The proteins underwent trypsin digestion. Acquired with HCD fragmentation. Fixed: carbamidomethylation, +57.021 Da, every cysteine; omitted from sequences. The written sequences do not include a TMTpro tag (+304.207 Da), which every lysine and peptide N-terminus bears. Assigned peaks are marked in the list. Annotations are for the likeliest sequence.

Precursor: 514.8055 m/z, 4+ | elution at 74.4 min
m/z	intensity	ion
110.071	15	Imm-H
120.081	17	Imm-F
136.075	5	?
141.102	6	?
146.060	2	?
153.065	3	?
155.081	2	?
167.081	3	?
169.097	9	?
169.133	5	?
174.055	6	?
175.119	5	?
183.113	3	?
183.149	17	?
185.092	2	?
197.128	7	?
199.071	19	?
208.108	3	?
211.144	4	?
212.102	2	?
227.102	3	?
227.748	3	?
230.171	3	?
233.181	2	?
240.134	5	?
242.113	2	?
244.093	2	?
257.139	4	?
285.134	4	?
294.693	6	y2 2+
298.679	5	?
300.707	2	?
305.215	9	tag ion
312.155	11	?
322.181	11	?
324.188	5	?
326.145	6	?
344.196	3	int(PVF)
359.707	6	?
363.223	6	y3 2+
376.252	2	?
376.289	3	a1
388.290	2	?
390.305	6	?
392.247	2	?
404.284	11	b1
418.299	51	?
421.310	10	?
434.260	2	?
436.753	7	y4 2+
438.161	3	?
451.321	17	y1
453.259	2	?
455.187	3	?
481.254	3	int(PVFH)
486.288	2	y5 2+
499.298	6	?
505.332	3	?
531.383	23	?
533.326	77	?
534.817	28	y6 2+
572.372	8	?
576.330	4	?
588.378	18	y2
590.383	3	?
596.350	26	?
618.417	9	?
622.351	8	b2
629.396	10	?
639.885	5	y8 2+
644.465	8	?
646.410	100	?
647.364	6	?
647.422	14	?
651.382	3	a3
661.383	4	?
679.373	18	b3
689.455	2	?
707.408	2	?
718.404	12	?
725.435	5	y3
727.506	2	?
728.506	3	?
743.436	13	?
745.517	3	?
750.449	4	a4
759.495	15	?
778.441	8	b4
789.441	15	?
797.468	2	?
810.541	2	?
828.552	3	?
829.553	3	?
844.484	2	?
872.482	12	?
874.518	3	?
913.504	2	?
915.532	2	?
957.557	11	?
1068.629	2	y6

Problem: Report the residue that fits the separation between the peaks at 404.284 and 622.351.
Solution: gap=218.067; residue=tryptophan (W) with dioxidation; residue mass=218.069

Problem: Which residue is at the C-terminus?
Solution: Lysine (K)

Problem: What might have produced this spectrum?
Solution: VW[+31.9898]GVPIPVFHHK - 0.90